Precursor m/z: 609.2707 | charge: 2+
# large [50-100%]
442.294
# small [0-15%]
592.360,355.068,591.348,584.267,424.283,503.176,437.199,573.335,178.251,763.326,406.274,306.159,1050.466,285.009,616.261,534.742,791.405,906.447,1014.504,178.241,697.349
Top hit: EEFDLFMRM
Reliability: 99%
Mods: none
Calculated monoisotopic mass: 1216.5257 Da
Error: +1.0 ppm
Explained intensity: 18%
Bond coverage: 5 of 8
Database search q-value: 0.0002
Observed mass: 1216.527 Da
Interpreted peaks: 306.159 = y2 | 437.199 = y3 | 503.176 = b4-H2O | 534.742 = b8^2 | 584.267 = y4 | 616.261 = b5-H2O | 697.349 = y5 | 763.326 = b6-H2O | 1050.466 = b8-H2O

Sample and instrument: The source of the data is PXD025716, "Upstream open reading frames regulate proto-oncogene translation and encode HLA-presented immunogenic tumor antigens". The biological material was derived from Homo sapiens. Sample conditions: material: CD34-enriched hematopoietic progenitor cells from mobilized blood; clinical group: benign (no hematological malignancy); extract: HLA class I peptides (W6/32 immunoaffinity); method: nano-LC-MS/MS, Orbitrap Fusion Lumos, CID, positive. There was no protease digestion in this experiment. Peptides were fragmented with CID.